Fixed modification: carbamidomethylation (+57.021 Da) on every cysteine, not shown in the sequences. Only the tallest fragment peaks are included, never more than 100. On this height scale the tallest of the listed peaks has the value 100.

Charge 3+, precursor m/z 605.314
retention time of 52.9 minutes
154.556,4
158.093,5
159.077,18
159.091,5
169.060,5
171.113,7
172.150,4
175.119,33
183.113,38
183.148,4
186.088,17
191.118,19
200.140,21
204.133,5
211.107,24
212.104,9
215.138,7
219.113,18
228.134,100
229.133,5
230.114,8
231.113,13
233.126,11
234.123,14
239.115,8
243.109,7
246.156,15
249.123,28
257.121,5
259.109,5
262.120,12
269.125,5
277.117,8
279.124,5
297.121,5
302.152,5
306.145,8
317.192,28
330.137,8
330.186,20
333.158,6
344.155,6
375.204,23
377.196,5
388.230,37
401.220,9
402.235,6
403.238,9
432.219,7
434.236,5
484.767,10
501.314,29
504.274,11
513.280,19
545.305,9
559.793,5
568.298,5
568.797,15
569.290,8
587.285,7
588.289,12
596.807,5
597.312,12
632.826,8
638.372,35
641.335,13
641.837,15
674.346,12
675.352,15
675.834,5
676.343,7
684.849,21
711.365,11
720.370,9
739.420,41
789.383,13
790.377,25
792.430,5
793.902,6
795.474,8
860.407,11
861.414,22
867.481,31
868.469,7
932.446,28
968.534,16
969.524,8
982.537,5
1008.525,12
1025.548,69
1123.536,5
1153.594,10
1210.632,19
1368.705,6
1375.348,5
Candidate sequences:
#1 LNFASAGQGTQTHLAAAR	0.99
Modifications: none; Share of listed intensity explained: 67%; Cleavages seen: 16 of 17; Protein match: Extra-cytoplasmic solute receptor (bug, Q1LDG7); Protein positions: 157-174; Taxon: Cupriavidus metallidurans; Observed mass: 1812.920 Da
Peak assignments:
228.134 → b2
1025.548 → y10
739.420 → y7
388.230 → y4
638.372 → y6
175.119 → y1
867.481 → y8
501.314 → y5
317.192 → y3
211.107 → b2-NH3
375.204 → b3
684.849 → y14++
200.140 → a2
1210.632 → y12
513.280 → y10++
191.118 → internal FA-CO
219.113 → internal FA
159.077 → internal AS
186.088 → internal GQ
968.534 → y9
246.156 → y2
568.797 → y11-NH3++
641.837 → y13++ isotope
234.123 → internal NF-CO
641.335 → y13++
789.383 → b8
1008.525 → y10-NH3
597.312 → y12-NH3++
262.120 → internal NF
711.365 → y15-H2O++
504.274 → y10-H2O++
484.767 → y9++
1153.594 → y11
720.370 → y15++
212.104 → internal TQ-H2O
632.826 → y13-NH3++
239.115 → internal TH
230.114 → internal TQ
306.145 → internal FAS
676.343 → y14-NH3++
587.285 → b6-NH3
243.109 → internal GQG
344.155 → internal SAGQ
333.158 → internal NFA
1368.705 → y14
793.902 → y16++
596.807 → y12-H2O++
229.133 → y2-NH3
158.093 → y1-NH3
568.298 → y11-H2O++
Further peaks fit a co-eluting peptide: EFAADEIDAAR, charge 2, m/z 604.28; its peaks: b2 277.117, y4 432.219, y5 545.305, y6 674.346, y8 860.407

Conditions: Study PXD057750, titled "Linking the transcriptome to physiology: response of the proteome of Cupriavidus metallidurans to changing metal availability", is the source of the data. This one is from Cupriavidus metallidurans CH34. Sample conditions: medium: Tris-buffered mineral salt medium with sodium gluconate. Enzyme used for proteolysis: trypsin. Fragmentation was carried out by HCD, with Orbitrap Exploris 480 as the instrument.